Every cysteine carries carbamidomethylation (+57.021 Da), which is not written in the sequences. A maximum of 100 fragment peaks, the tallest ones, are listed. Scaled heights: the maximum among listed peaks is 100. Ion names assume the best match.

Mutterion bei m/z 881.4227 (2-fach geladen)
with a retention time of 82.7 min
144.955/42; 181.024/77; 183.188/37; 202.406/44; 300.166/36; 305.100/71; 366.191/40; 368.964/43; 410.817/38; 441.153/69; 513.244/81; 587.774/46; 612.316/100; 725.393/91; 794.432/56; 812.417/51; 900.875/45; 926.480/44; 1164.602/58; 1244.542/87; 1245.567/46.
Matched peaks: 366.191 -> b3-H2O, 513.244 -> b4, 612.316 -> b5, 725.393 -> b6, 794.432 -> b7-H2O, 812.417 -> b7, 1244.542 -> b11
ID: VFHEVLSMDDALDALS (90%)
Matched intensity: 42% | Backbone bonds with an ion: 5 of 15 | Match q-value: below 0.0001 | Taxon: Streptococcus pneumoniae | Measured neutral mass: 1760.831 Da | Order not shown by the fragments: V1-E4, M8-A11, L12-S16

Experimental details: Organisms in this study: Streptococcus pneumoniae TIGR4 and Streptococcus pneumoniae D39. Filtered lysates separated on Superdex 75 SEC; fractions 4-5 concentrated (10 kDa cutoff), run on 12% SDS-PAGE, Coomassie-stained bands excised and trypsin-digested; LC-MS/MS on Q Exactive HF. Sample details: strain: TIGR4; genotype: wild type; material: cell lysate; extract: size-exclusion fractions 4-5, >10 kDa, SDS-PAGE band. The digesting enzyme was trypsin. Acquired on Q Exactive HF.